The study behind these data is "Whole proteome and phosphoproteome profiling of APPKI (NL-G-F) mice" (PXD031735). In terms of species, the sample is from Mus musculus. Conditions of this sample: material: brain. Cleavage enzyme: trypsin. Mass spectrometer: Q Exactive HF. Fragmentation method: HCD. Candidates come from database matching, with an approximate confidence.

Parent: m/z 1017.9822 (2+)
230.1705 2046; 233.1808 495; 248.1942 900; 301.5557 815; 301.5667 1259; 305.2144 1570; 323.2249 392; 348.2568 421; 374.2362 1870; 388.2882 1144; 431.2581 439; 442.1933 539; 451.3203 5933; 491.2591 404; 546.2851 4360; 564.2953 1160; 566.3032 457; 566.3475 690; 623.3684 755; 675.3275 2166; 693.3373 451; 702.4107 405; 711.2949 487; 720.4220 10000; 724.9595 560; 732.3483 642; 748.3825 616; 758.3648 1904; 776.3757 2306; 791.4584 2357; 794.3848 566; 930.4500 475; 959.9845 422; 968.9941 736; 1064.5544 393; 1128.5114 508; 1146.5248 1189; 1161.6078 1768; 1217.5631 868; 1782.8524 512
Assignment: (+304.21)-S(+79.97)GDETPGSEAPGDK(+304.21)
Certainty: 0.80
Could also be: (+304.21)-SGDET(+79.97)PGSEAPGDK(+304.21) [0.20]
Localization is not certain.
Measured neutral mass: 2033.950 Da
Matched peaks for the leading candidate: 451.3203: y1 | 566.3475: y2 | 623.3684: y3 | 720.4220: y4 | 791.4584: y5 | 1064.5544: y8 | 1161.6078: y9 | 702.4107: y4-H2O | 431.2581: b2-H3PO4 | 546.2851: b3-H3PO4 | 675.3275: b4-H3PO4 | 776.3757: b5-H3PO4 | 930.4500: b7-H3PO4 | 1146.5248: b9-H3PO4 | 1217.5631: b10-H3PO4 | 968.9941: parent-H3PO4++ | 442.1933: internal-PGSEA | 305.2144: tag ion